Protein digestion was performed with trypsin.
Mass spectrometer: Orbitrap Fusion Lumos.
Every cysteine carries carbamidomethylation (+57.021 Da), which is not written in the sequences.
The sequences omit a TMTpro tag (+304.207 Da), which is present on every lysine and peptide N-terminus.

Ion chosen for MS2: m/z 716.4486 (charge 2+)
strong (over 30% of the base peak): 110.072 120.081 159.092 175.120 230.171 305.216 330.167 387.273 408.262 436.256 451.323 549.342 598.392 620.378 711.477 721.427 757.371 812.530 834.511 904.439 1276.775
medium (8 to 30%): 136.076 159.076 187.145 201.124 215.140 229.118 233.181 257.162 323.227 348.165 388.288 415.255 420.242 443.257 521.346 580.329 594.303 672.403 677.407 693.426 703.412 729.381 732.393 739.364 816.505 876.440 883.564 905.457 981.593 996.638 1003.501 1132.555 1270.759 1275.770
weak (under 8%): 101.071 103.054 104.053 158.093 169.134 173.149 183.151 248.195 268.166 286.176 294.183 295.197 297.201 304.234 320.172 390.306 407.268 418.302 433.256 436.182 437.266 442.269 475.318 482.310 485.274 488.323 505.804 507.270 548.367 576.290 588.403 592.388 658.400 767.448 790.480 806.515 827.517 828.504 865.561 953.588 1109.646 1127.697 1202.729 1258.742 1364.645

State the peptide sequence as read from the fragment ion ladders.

Charge 2+ and m/z 716.4486 put the neutral mass of the precursor at 1430.883 Da.

y ladder (C-terminus first), start = water + proton (19.018):
y1 451.323: +432.305 = K(+304.21)
y2 598.392: +147.069 = F
y3 711.477: +113.085 = L/I
y4 812.530: +101.053 = T
y5 883.564: +71.034 = A
y6 996.638: +113.074 = L/I
Between the last y ion and the whole peptide (MH+): 435.25 = M with the terminal +304.21

b-ion ladder, read starting at the N-terminus, from a single proton (1.007):
b1 436.256: +435.249 = M with the terminal +304.21
b2 549.342: +113.086 = L/I
b3 620.378: +71.036 = A
b4 721.427: +101.049 = T
b5 834.511: +113.084 = L/I
b6 981.593: +147.082 = F
Remaining mass between the last b ion and MH+ - H2O: 432.29 = K(+304.21)

Record: peptide MLATLFK, matched; mass 1430.882 Da, calculated. The steps do not tell L from I, so the letters chosen there are not shown by the ladders.

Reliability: 0.99
Assigned peaks:
104.053  immonium M
120.081  immonium F
268.166  LAT-H2O internal
286.176  LAT internal
305.216  cleaved tag
408.262  a1
436.256  b1
451.323  y1
521.346  a2
549.342  b2
592.388  a3
598.392  y2
620.378  b3
703.412  b4-H2O
711.477  y3
721.427  b4
806.515  a5
812.530  y4
816.505  b5-H2O
834.511  b5
865.561  y5-H2O
883.564  y5
953.588  a6
981.593  b6
996.638  y6